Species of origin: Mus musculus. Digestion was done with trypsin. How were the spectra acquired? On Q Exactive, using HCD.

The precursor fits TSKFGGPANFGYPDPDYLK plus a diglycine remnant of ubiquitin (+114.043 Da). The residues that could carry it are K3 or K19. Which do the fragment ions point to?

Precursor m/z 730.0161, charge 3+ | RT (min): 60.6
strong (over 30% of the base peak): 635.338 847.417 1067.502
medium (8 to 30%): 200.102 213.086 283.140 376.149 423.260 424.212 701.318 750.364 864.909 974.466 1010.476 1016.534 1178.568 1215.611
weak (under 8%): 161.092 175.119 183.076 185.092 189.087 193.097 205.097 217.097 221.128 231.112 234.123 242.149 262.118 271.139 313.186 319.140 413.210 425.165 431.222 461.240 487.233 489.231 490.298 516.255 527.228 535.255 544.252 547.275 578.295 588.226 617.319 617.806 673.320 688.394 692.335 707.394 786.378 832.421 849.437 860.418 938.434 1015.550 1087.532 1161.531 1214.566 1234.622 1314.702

Ion(s) y5 at 635.338, y7 at 847.417 and y9 at 1067.502: match for K3, no match for K19. TSK[+114.0429]FGGPANFGYPDPDYLK, modified at K3.

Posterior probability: 99%
Assignments: y3 +YLK (423.26); y5 +PD (635.34); y6 +D (750.36); y7 +P (847.42); y7^2+ (424.21); y8 +Y (1010.48); y9 +G (1067.50); y10 +F (1214.57); b2 +TS (189.09); b3 +K[+114.0429] (431.22); b4 +F (578.30); b6 +GG (692.34); b8 +PA (860.42); b9 +N (974.47); b11 +FG (1178.57); y5-H2O (617.32); b3-H2O (413.21); b11-NH3 (1161.53); a2 (161.09); int PD-CO (185.09); int FG (205.10); int PD (213.09); int NF-CO (234.12); int NF (262.12); int PAN (283.14); int NFG (319.14); int YPD (376.15); int PDPD (425.17); int PDYL (489.23); int PDPDY (588.23)